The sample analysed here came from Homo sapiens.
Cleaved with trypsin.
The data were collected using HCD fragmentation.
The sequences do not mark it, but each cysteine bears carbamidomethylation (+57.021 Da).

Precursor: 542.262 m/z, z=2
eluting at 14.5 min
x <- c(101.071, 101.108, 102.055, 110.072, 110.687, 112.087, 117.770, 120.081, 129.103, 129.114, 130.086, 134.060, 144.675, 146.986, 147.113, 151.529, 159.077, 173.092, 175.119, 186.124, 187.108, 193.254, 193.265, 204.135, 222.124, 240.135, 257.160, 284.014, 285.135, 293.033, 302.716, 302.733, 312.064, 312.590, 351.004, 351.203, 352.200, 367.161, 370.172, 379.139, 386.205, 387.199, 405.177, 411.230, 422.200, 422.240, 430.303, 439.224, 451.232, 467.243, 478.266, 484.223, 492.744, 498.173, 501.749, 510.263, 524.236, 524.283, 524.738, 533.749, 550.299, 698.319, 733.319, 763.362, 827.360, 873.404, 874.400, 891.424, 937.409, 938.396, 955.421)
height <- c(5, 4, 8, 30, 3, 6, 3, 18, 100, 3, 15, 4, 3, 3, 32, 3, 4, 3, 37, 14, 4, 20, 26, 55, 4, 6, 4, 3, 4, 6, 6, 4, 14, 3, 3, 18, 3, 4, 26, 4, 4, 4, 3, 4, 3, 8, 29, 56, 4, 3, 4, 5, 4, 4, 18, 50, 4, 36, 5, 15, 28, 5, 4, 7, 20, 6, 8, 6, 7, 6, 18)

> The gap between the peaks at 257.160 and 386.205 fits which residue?
Spacing 129.045 -> glutamate (E), residue mass 129.043.

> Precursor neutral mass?
The neutral mass is 1082.509 Da, from (m/z − 1.00728) × 2.

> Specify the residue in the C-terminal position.
K, lysine.

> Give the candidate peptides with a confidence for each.
KQEM[Oxidation]EAFGK
Conf.: confident

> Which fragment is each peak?
101.071: immonium Q
101.108: a1
102.055: immonium E
120.081: immonium F
129.103: y1-H2O
130.086: y1-NH3
147.113: y1
186.124: y2-H2O
187.108: y2-NH3
204.135: y2
240.135: b2-NH3
257.160: b2
351.203: y3
367.161: b6++
386.205: b3
405.177: y7-H2O++
422.240: y4
510.263: p-CH4SO++
533.749: p-NH3++
698.319: y6
733.319: b6
763.362: y7-CH4SO
827.360: y7
891.424: y8-CH4SO
937.409: b8
938.396: y8-NH3
955.421: y8

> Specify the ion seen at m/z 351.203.
Ion y3 is the peak at m/z 351.203: the last 3 residues (FGK), charge 1+.

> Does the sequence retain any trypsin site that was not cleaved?
1 found, after K1.